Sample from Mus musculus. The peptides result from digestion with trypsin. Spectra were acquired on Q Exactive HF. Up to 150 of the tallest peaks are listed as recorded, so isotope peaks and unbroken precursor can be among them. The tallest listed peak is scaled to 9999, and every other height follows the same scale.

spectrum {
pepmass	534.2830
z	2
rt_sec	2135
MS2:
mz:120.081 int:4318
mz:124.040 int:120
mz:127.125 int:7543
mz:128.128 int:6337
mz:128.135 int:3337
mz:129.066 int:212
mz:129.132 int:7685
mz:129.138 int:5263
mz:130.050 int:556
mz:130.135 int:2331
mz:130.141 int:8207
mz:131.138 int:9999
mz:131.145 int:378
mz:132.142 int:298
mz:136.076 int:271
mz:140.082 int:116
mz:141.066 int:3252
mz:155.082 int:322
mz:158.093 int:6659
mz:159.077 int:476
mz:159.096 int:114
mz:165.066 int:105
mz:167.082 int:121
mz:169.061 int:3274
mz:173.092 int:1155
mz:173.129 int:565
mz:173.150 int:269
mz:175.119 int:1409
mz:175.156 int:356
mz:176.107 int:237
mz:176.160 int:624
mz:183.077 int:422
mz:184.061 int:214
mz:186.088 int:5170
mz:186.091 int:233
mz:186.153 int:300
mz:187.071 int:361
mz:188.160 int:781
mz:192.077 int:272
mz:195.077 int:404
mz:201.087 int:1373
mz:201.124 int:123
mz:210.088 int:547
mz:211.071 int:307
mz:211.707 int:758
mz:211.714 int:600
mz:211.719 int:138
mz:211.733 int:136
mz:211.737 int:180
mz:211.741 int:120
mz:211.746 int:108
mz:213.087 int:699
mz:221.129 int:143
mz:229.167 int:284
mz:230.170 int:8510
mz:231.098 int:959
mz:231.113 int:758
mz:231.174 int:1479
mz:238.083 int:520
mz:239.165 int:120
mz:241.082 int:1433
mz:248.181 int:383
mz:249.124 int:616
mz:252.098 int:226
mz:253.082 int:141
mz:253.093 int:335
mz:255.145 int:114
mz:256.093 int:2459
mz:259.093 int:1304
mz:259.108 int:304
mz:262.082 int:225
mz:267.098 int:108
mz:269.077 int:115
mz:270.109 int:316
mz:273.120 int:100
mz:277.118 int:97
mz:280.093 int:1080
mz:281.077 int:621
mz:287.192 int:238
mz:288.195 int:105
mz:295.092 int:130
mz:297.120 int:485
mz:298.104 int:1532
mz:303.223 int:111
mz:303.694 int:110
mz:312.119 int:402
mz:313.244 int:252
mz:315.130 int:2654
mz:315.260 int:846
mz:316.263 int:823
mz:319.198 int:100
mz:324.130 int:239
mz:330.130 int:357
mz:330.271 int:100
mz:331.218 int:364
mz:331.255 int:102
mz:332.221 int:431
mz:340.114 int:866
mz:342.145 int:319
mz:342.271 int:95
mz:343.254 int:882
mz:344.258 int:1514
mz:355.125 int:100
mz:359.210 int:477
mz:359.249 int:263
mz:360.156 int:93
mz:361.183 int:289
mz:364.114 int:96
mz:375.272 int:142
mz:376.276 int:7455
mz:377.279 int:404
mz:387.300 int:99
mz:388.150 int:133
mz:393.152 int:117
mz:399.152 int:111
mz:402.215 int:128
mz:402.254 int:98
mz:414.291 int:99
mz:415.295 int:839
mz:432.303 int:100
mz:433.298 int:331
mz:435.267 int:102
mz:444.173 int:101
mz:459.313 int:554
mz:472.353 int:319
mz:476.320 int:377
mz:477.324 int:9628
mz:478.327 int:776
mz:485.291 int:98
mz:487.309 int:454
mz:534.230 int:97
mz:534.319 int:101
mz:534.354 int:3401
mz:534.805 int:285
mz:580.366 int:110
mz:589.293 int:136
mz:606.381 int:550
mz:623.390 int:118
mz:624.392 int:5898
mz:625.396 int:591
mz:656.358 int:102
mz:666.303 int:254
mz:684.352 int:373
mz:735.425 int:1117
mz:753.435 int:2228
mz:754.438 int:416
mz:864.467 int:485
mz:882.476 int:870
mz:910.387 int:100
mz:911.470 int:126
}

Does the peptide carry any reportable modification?
Yes, a TMT 6/10/11-plex tag on K7.

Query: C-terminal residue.
Lysine (K).

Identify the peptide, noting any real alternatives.
1) NAEEFTK(+229.16): 98%

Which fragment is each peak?
mz,ion
376.276,y1+
477.324,y2+
624.392,y3+
753.435,y4+
882.476,y5+
186.088,b2+
315.130,b3+
444.173,b4+
359.249,y1-NH3+
459.313,y2-H2O+
606.381,y3-H2O+
735.425,y4-H2O+
864.467,y5-H2O+
169.061,b2-NH3+
297.120,b3-H2O+
298.104,b3-NH3+
158.093,a2+
173.092,internal AE-CO
183.077,internal AE-H2O
201.087,internal AE
221.129,internal FT-CO
231.098,internal EE-CO
231.113,internal FT-H2O
241.082,internal EE-H2O
249.124,internal FT
259.093,internal EE
259.108,internal EF-H2O
277.118,internal EF
312.119,internal AEE-H2O
330.130,internal AEE
120.081,Imm-F
230.170,whole tag
127.125,tag reporter
128.128,tag reporter
128.135,tag reporter
129.132,tag reporter
129.138,tag reporter
130.135,tag reporter
130.141,tag reporter
131.138,tag reporter
131.145,tag reporter
132.142,tag reporter isotope
159.096,a2+ isotope
231.174,whole tag isotope
377.279,y1+ isotope
478.327,y2+ isotope
625.396,y3+ isotope
754.438,y4+ isotope